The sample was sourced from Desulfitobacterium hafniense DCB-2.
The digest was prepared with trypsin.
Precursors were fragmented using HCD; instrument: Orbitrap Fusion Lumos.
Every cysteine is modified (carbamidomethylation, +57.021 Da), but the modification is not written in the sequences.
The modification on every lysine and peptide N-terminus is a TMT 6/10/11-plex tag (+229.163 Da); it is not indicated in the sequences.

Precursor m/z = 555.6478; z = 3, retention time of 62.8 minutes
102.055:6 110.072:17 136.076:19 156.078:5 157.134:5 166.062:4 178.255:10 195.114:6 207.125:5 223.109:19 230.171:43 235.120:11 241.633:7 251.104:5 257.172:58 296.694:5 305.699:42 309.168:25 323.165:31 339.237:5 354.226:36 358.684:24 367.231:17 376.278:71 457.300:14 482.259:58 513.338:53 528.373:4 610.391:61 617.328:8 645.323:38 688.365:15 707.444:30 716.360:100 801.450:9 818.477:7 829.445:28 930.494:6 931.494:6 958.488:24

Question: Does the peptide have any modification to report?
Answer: No reportable modification.

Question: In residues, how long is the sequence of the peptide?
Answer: The peptide has 10 residues.

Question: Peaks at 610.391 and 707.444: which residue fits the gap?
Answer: Gap 97.053: proline (P), residue mass 97.053.

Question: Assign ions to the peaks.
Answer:
mz,ion
102.055,imm. E
110.072,imm. H
136.076,imm. Y
195.114,internal PP
207.125,internal PH-CO
230.171,tag ion
235.120,internal PH
241.633,b2^2
257.172,y2^2
305.699,y3^2
323.165,b3^2
339.237,a1
354.226,y4^2
358.684,b4^2
367.231,b1
376.278,y1
482.259,b2
513.338,y2
610.391,y3
617.328,a3
645.323,b3
688.365,a4
707.444,y4
716.360,b4
801.450,a5
818.477,y5-H2O
829.445,b5
930.494,a6
931.494,a6+i
958.488,b6

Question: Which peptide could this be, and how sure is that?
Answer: HDYAIEPPHK - 99%

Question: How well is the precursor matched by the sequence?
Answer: Theory gives m/z 555.6435; the error is then +7.7 ppm.